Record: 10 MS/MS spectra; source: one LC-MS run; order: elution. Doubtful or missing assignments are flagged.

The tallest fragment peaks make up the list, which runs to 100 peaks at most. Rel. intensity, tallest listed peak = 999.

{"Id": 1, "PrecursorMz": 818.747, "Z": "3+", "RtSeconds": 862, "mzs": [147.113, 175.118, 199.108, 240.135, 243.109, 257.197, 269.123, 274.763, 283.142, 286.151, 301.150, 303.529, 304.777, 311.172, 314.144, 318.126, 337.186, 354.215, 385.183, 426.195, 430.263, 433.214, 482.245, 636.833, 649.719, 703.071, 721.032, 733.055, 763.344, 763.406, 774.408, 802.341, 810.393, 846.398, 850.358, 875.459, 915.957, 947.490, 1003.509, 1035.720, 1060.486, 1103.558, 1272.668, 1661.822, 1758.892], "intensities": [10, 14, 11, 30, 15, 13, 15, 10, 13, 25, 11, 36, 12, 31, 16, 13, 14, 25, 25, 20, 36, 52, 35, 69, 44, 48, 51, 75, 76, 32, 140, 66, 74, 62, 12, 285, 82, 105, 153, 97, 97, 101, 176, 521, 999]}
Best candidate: APAPAAAAAAQQQQQRRDASSGM(+15.99)R
Reliability: uncertain, 55%
Labelled peaks: y1 175.118; b3 240.135; b4 337.186; b10 763.406; y14++ 846.398; b18++ 915.957

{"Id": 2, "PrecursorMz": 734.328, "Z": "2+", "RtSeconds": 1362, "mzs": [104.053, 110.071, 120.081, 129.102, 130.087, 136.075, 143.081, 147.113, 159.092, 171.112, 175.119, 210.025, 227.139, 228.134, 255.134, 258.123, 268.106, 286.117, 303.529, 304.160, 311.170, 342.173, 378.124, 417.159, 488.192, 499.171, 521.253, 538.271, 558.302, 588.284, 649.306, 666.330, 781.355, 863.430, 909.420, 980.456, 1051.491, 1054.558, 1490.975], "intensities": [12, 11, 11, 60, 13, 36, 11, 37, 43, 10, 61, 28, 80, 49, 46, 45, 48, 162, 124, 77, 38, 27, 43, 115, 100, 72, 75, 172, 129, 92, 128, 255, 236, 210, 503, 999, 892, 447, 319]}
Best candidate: (+27.99)-AWMAAQDQPHER
Reliability: probable, 85%
PTMs: formylation on the N-terminus; Matched intensity: 68%; Backbone bonds with an ion: 9 of 11
Labelled peaks: immonium M 104.053; immonium H 110.071; internal AA 143.081; immonium W 159.092; y1 175.119; a2 258.123; b2-H2O 268.106; b2 286.117; y2 304.160; b3 417.159; b4 488.192; y4-NH3 521.253; y4 538.271; y5-NH3 649.306; y5 666.330; y6 781.355; y7 909.420; y8 980.456; y9 1051.491

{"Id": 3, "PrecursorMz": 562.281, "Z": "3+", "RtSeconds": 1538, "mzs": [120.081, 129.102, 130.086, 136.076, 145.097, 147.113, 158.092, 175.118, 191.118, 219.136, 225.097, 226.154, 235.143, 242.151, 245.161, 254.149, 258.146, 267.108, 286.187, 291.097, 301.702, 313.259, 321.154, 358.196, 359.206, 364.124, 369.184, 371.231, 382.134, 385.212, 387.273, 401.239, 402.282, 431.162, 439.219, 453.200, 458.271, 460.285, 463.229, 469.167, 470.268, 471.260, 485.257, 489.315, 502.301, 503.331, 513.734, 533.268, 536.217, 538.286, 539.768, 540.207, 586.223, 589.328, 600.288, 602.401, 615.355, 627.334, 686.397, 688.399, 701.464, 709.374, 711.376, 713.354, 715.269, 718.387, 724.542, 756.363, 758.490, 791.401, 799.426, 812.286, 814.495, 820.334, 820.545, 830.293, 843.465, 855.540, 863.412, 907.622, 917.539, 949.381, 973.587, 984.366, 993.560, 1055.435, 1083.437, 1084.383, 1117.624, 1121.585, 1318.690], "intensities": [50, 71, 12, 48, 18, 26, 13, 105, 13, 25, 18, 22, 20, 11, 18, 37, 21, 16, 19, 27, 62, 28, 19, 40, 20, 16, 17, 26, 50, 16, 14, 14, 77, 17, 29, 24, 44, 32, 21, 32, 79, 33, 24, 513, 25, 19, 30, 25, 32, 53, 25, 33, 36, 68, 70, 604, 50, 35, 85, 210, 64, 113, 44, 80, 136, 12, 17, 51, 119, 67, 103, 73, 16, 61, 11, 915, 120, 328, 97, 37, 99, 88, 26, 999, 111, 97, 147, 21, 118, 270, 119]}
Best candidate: (+27.99)-DFASHEDPGVLSVKR
Reliability: probable, 90%
PTMs: formylation on the N-terminus; Matched intensity: 59%; Backbone bonds with an ion: 10 of 14
Labelled peaks: immonium F 120.081; y1-NH3 158.092; y1 175.118; internal SH 225.097; y4++ 245.161; internal PGV 254.149; internal HE 267.108; y2-NH3 286.187; b2 291.097; y5++ 301.702; internal HED-H2O 364.124; y7-NH3++ 371.231; internal HED 382.134; y3 402.282; b4-H2O 431.162; internal SHED 469.167; y4 489.315; b5 586.223; y5 602.401; y6 701.464; b6 715.269; y7 758.490; b7-H2O 812.286; b7 830.293; y8 855.540; b9 984.366; a10 1055.435; b10 1083.437

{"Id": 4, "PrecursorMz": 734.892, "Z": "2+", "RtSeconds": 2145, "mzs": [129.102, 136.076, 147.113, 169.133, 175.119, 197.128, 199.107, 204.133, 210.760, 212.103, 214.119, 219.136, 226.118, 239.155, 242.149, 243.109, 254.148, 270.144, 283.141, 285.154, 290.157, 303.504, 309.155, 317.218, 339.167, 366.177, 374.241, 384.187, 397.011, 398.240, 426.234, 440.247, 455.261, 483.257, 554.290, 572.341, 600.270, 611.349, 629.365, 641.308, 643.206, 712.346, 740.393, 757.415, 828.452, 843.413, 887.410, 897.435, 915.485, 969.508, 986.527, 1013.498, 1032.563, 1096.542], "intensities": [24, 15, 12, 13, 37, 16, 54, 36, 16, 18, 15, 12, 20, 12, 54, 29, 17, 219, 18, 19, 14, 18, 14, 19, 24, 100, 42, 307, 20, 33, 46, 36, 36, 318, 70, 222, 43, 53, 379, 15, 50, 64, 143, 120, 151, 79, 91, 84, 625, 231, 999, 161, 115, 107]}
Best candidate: (+27.99)-LGANVASAQGPTGLGK
Reliability: probable, 85%
PTMs: formylation on the N-terminus; Matched intensity: 81%; Backbone bonds with an ion: 13 of 15
Labelled peaks: y1-H2O 129.102; y1 147.113; b2 199.107; y2 204.133; internal NV 214.119; a3 242.149; internal GAN 243.109; b3 270.144; internal QGP 283.141; internal ANV 285.154; y3 317.218; b4-H2O 366.177; y4 374.241; b4 384.187; internal PTGLG 426.234; a5 455.261; b5 483.257; b6 554.290; y6 572.341; y7-H2O 611.349; y7 629.365; y8-NH3 740.393; y8 757.415; y9 828.452; b10 897.435; y10 915.485; y11-NH3 969.508; y11 986.527

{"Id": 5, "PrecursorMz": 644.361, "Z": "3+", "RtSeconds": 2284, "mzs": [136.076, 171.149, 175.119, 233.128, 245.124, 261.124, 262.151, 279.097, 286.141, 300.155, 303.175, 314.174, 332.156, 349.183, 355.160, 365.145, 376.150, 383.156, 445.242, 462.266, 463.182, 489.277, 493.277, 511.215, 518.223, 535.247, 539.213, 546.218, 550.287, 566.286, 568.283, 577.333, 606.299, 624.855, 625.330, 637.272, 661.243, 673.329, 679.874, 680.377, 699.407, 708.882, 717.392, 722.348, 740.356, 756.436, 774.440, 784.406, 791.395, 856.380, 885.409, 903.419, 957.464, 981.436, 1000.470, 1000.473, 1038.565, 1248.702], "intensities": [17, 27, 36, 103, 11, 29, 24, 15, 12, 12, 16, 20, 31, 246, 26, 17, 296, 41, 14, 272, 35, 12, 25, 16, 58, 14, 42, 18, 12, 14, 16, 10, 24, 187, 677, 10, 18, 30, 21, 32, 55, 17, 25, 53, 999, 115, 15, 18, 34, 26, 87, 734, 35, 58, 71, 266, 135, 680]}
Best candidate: VVDALGQPID(-18.01)GKGPLTNVR
Reliability: outside chance, 35%
Labelled peaks: a2 171.149; y1 175.119; internal VDA 286.141; internal DAL 300.155; b3 314.174; y4 489.277; internal PID(-18.01)GK 493.277; y12++ 624.855; y13-H2O++ 679.874; y13-NH3++ 680.377; y6 699.407; y14-NH3++ 708.882; y14++ 717.392; y7 756.436; y10 1038.565; y12 1248.702

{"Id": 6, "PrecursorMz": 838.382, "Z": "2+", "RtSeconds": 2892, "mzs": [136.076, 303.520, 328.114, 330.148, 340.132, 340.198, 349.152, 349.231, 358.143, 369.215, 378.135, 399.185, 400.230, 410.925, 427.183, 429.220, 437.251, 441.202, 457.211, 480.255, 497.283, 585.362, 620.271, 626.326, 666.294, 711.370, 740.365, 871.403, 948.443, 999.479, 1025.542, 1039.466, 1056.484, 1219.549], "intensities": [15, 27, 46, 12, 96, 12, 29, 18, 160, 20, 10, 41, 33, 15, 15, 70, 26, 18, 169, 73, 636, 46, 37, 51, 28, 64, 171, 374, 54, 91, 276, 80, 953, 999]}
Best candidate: C(+39.99)TLVYGQMNEPPGAR
Reliability: favoured, 70%
Labelled peaks: immonium Y 136.076; a3 330.148; b3-H2O 340.132; internal YGQ 349.152; b3 358.143; y4 400.230; b4 457.211; y5-NH3 480.255; y5 497.283; b5 620.271; y6 626.326; y7 740.365; y8 871.403; y9 999.479; y10-NH3 1039.466; y10 1056.484; y11 1219.549

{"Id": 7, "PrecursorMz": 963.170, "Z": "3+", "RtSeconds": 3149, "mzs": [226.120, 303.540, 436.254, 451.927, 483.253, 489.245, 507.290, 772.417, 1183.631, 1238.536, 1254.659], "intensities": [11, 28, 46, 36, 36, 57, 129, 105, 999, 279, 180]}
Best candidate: APPVAAPGGAATATAGGAATAAPTAAAAVLGGGGGGK at M+1
Reliability: uncertain, 60%
Labelled peaks: b5 436.254; internal PTAAAA 483.253; y7 489.245; b6 507.290; y10 772.417; y15 1183.631; y16 1254.659

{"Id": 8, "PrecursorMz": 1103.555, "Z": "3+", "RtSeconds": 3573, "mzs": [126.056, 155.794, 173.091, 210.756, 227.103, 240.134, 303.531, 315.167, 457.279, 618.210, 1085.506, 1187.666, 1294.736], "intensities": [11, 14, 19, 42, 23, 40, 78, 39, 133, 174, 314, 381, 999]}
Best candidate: TAAAAAPEAAAAAAAEGGEM(+15.99)ATAAPAVAETVAVAPAAK at M+1
Reliability: uncertain, 60%
Labelled peaks: b2 173.091; internal PE 227.103; internal AAP 240.134; b4 315.167; y5 457.279; y14 1294.736

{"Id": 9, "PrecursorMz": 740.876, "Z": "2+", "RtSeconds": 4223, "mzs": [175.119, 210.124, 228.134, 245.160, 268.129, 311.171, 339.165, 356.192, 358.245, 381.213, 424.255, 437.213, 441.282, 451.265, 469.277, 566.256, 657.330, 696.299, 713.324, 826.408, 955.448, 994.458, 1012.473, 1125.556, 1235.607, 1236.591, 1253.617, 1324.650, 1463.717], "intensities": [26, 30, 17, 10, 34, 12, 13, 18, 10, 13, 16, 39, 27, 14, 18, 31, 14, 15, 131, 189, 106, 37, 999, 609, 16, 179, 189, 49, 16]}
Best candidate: (+27.99)-KAQLGEIFEFDR
Reliability: probable, 85%
PTMs: formylation on the N-terminus; Matched intensity: 96%; Backbone bonds with an ion: 10 of 11
Labelled peaks: y1 175.119; b2-H2O 210.124; b2 228.134; b3-NH3 339.165; b3 356.192; y3 437.213; a4 441.282; b4-H2O 451.265; b4 469.277; y4 566.256; y5-NH3 696.299; y5 713.324; y6 826.408; y7 955.448; y8-H2O 994.458; y8 1012.473; y9 1125.556; y10-H2O 1235.607; y10-NH3 1236.591; y10 1253.617; y11 1324.650

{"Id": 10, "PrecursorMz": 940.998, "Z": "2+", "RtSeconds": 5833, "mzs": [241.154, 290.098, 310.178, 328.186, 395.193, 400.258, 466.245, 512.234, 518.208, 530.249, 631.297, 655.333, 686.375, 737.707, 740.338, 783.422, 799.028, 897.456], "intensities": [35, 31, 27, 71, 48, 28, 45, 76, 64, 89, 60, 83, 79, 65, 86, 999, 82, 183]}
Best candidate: (+27.99)-VLSSDIDLLNPPAELEK
Reliability: uncertain, 40%
Labelled peaks: b2 241.154; internal SSD 290.098; b3-H2O 310.178; b3 328.186; internal PPAE 395.193; b5-H2O 512.234; b5 530.249; y6 686.375; b7-H2O 740.338; y7 783.422; y8 897.456

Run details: Sample from Chlamydomonas reinhardtii. Recorded for this sample: material: cells, membrane-enriched pellet; treatment: control (UV-B blocked); time: 16 h; medium: High Salt Medium. Proteins were digested with trypsin. Tandem mass spectra were obtained on Q Exactive HF.